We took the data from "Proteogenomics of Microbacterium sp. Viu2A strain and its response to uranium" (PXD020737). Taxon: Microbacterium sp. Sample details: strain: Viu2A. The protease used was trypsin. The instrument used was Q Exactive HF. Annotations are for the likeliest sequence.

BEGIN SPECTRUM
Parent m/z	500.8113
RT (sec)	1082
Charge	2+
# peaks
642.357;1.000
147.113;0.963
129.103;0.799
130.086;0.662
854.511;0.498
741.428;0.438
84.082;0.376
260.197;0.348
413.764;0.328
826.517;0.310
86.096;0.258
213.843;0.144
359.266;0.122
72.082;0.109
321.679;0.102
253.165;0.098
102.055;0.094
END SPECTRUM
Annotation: 72.082 (imm V), 84.082 (imm K-NH3), 86.096 (imm L/I), 102.055 (imm E), 129.103 (y1-H2O), 130.086 (y1-NH3), 147.113 (y1), 253.165 (b2-NH3), 260.197 (y2), 321.679 (b5^2+), 359.266 (y3), 642.357 (b5), 741.428 (b6), 826.517 (a7), 854.511 (b7)
Top candidate: IRKEDVLK
Match confidence: highly likely
Modifications: none
Calculated monoisotopic mass: 999.6077 Da
Share of listed intensity explained: 93%
Cleavages seen: 3 of 7
Precursor neutral mass: 999.608 Da
Order not fixed by the main ion series: I1-D5